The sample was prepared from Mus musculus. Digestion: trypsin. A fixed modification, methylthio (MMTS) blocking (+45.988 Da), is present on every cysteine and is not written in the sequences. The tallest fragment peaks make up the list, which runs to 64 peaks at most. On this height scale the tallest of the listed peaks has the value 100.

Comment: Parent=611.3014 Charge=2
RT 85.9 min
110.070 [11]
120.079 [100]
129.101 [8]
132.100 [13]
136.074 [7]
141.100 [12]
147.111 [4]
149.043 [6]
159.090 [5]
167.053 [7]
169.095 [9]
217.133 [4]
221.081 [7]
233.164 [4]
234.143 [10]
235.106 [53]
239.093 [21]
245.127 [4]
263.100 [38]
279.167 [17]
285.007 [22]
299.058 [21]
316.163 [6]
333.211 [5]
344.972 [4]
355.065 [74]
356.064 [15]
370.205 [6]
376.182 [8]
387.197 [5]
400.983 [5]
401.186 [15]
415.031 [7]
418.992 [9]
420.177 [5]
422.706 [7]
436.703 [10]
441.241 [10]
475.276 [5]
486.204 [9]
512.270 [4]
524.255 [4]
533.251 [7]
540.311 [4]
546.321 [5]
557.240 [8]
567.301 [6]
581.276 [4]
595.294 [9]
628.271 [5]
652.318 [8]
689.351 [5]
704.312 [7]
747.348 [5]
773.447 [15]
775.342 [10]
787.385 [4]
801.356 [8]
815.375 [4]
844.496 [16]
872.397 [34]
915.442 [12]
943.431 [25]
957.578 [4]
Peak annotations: 110.07 immonium H, 120.08 immonium F, 132.10 y1, 136.07 immonium Y, 141.10 a2, 169.10 b2, 279.17 y2, 316.16 b3, 387.20 b4, 436.70 b9^2+, 524.26 internal PFAAH, 567.30 a6, 581.28 internal PFAAHG, 595.29 b6, 652.32 b7, 787.39 a8, 815.38 b8, 872.40 b9, 915.44 a10, 943.43 b10
Sequence: APFAAHGYGAFL
Est. probability: 0.99
Other possibilities: nothing close
Modified residues: none
Molecular formula: C60H80N14O14
Calculated monoisotopic mass: 1220.5978 Da
Explained intensity: 37%
Cleavages seen: 9 of 11
Protein match: Proteasome subunit beta type-2 (Psmb2, Q9R1P3)
Taxon: Mus musculus
Neutral mass: 1220.588 Da